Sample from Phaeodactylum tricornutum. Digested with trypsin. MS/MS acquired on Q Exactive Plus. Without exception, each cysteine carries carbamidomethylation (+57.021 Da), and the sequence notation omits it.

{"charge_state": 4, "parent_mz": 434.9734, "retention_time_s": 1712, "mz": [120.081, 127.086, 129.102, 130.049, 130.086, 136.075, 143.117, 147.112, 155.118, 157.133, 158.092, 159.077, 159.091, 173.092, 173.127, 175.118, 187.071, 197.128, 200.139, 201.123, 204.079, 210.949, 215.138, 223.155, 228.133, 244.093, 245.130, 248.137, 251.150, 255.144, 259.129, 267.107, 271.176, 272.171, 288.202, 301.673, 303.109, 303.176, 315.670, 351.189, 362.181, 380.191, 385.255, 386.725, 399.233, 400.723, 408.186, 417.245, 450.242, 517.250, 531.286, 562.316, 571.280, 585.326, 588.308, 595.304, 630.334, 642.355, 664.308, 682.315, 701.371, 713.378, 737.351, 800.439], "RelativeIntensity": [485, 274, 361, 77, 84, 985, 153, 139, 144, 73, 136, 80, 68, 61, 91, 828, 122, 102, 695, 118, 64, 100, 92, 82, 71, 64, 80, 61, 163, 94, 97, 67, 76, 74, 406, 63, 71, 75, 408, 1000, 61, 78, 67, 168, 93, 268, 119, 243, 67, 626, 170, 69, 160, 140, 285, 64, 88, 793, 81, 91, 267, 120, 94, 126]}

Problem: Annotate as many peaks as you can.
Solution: Y immonium 136.075; y1-NH3 158.092; internal GE-CO 159.077; y1 175.118; internal GE 187.071; a2 223.155; internal NE 244.093; b2 251.150; b4++ 259.129; internal EH 267.107; y2-NH3 271.176; y2 288.202; b5++ 315.670; b6++ 351.189; b3-H2O 362.181; b3 380.191; y3-H2O 399.233; b7++ 400.723; y3 417.245; b4 517.250; y4 531.286; y5-NH3 571.280; y5 588.308; b5 630.334; b6 701.371; b7 800.439

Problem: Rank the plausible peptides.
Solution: HLEHIAVYGEGNELR
Reliability: 0.99

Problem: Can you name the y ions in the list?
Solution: y1, y2, y3, y4 and y5.

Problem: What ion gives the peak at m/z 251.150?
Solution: mz=251.150; ion=b2; description=the first 2 residues (HL), charge 1+

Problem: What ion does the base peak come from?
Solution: Peak m/z 351.189 -> b6++: the first 6 residues (HLEHIA), charge 2+.

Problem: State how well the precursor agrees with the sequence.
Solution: With a calculated m/z of 434.9733, the error comes to +0.2 ppm.